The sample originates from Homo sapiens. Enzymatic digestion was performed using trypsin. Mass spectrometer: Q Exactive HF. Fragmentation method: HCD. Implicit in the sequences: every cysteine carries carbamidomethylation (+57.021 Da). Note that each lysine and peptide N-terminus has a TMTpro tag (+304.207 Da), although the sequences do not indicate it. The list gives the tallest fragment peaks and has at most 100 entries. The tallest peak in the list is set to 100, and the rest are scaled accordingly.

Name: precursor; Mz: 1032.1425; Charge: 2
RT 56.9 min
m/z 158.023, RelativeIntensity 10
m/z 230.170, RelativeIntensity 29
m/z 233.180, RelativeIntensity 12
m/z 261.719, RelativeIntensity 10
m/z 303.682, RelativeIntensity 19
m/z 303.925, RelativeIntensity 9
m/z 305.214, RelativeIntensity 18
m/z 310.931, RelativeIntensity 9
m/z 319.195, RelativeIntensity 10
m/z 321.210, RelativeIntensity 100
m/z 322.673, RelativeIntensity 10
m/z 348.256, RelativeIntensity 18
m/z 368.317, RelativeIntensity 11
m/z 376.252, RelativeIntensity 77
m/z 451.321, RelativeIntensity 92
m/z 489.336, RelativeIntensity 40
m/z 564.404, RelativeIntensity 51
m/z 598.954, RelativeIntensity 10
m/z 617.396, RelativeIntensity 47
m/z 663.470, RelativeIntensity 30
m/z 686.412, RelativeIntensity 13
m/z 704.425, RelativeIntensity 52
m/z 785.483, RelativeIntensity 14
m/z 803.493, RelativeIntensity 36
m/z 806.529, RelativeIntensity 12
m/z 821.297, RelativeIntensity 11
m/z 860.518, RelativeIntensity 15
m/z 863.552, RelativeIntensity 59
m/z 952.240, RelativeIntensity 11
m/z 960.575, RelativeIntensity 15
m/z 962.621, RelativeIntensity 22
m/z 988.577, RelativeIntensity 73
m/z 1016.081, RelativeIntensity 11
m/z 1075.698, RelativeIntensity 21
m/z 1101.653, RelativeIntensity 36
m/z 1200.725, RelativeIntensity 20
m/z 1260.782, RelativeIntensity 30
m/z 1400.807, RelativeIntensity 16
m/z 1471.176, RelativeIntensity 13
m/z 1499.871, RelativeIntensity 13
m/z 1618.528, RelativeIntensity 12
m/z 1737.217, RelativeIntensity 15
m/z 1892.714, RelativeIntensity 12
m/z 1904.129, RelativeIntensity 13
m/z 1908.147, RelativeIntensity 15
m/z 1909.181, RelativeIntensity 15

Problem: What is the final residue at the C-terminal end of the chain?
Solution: Lysine, written K.

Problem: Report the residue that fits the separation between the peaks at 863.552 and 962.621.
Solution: The spacing of 99.069 matches valine (V), whose residue mass is 99.068.

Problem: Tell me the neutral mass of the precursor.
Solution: Computed: 2062.270 Da. Method: (m/z − 1.00728) × 2.

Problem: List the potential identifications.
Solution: ALQSVGQIVGE[+14.0157]VLK
Certainty: high
Not ruled out: none

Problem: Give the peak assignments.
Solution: 451.321 -> y1 | 564.404 -> y2 | 663.470 -> y3 | 806.529 -> y4 | 863.552 -> y5 | 962.621 -> y6 | 1075.698 -> y7 | 1260.782 -> y9 | 376.252 -> b1 | 489.336 -> b2 | 617.396 -> b3 | 704.425 -> b4 | 803.493 -> b5 | 860.518 -> b6 | 988.577 -> b7 | 1101.653 -> b8 | 1200.725 -> b9 | 1400.807 -> b11 | 1499.871 -> b12 | 686.412 -> b4-H2O | 785.483 -> b5-H2O | 348.256 -> a1 | 960.575 -> a7 | 305.214 -> tag ion

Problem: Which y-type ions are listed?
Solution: y1, y2, y3, y4, y5, y6, y7 and y9.

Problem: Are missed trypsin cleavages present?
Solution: No missed sites.

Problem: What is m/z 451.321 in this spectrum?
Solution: The peak at m/z 451.321 is y1: the last residue (K), charge 1+.